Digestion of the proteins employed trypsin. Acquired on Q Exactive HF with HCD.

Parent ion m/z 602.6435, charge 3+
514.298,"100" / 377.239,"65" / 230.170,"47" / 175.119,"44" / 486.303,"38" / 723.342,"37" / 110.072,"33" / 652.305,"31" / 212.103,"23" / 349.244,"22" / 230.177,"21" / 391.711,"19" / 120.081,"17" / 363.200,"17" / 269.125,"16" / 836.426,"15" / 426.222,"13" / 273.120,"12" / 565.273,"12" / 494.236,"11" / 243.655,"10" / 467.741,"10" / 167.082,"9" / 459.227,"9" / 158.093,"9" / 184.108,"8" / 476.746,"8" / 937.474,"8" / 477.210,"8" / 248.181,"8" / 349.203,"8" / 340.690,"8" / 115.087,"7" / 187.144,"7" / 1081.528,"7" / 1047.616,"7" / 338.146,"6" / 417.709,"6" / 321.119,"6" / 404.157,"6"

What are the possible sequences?
1) (tmt)-FHPNGSTLASAGFDR (confidence 99%)

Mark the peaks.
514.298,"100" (b2) / 377.239,"65" (b1) / 230.170,"47" (intact tag) / 175.119,"44" (y1) / 486.303,"38" (a2) / 723.342,"37" (y7) / 110.072,"33" (immonium H) / 652.305,"31" (y6) / 212.103,"23" (internal PN) / 349.244,"22" (a1) / 230.177,"21" (unknown) / 391.711,"19" (b5(2+)) / 120.081,"17" (immonium F) / 363.200,"17" (b4(2+)) / 269.125,"16" (internal PNG) / 836.426,"15" (y8) / 426.222,"13" (b6-18(2+)) / 273.120,"12" (y2-17) / 565.273,"12" (y5) / 494.236,"11" (y4) / 243.655,"10" (unknown) / 467.741,"10" (unknown) / 167.082,"9" (unknown) / 459.227,"9" (unknown) / 158.093,"9" (y1-17) / 184.108,"8" (internal PN-28) / 476.746,"8" (b7-18(2+)) / 937.474,"8" (y9) / 477.210,"8" (y4-17) / 248.181,"8" (unknown) / 349.203,"8" (unknown) / 340.690,"8" (unknown) / 115.087,"7" (unknown) / 187.144,"7" (unknown) / 1081.528,"7" (y11) / 1047.616,"7" (unknown) / 338.146,"6" (unknown) / 417.709,"6" (unknown) / 321.119,"6" (unknown) / 404.157,"6" (unknown)